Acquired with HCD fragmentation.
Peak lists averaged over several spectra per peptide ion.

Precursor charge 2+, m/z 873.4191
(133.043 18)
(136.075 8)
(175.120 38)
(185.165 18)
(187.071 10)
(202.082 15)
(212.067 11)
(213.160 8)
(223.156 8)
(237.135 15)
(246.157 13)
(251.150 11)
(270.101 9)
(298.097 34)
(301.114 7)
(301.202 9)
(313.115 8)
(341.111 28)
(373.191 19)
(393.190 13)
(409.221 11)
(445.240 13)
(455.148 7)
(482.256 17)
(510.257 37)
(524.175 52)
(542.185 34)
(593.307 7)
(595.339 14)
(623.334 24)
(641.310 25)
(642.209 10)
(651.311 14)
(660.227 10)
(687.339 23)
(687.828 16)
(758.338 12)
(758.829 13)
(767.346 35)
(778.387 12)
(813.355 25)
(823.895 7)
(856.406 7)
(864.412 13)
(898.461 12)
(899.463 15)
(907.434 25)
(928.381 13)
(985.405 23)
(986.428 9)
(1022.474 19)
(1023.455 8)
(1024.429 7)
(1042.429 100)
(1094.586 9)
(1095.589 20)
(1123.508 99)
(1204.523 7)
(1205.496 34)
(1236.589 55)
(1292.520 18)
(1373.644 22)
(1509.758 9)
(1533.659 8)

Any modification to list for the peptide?
Yes. Modification list: carbamidomethylation on C3.

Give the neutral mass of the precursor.
1744.824 Da, calculated as (m/z − 1.00728) × 2.

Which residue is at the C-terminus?
R = arginine.

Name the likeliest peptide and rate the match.
VIC[Carbamidomethyl]HLTDENASISMR, 99%

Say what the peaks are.
133.043 = C(cam) immonium | 175.120 = y1 | 185.165 = a2 | 213.160 = b2 | 223.156 = internal HL-CO | 251.150 = internal HL | 270.101 = internal C[Carbamidomethyl]H-CO | 298.097 = internal C[Carbamidomethyl]H | 373.191 = b3 | 393.190 = y3 | 482.256 = a4 | 510.257 = b4 | 593.307 = y5 | 595.339 = a5 | 623.334 = b5 | 687.339 = y12++ | 758.338 = y13-H2O++ | 758.829 = y13-NH3++ | 767.346 = y13++ | 778.387 = y7 | 823.895 = y14++ | 864.412 = p-H2O++ | 907.434 = y8 | 1022.474 = y9 | 1123.508 = y10 | 1236.589 = y11 | 1373.644 = y12 | 1533.659 = y13

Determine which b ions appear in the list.
b2, b3, b4 and b5.

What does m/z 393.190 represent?
Ion y3 is the peak at m/z 393.190: the last 3 residues (SMR), charge 1+.